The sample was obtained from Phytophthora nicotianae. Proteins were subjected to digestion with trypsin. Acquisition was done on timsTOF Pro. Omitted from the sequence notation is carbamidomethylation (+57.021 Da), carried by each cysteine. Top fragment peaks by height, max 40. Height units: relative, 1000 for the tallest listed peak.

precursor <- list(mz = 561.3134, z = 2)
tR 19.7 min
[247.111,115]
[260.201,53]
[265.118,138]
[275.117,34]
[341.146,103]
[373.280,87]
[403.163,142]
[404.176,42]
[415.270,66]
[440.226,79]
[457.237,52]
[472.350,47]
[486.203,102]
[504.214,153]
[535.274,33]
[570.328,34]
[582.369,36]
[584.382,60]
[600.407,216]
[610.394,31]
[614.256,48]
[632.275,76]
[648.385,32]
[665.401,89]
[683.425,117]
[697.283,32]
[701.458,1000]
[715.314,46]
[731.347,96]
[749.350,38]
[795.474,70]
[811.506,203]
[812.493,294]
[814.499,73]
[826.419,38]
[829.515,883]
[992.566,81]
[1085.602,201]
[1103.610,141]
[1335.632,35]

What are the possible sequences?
{"EYQTQVLLK": "very strong"}

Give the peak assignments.
260.201: y2+ +LK; 373.280: y3+ +L; 472.350: y4+ +V; 600.407: y5+ +Q; 701.458: y6+ +T; 829.515: y7+ +Q; 992.566: y8+ +Y; 749.350: b6+; 811.506: y7-H2O+; 812.493: y7-NH3+; 403.163: b3-H2O+; 504.214: b4-H2O+; 632.275: b5-H2O+; 731.347: b6-H2O+; 265.118: a2+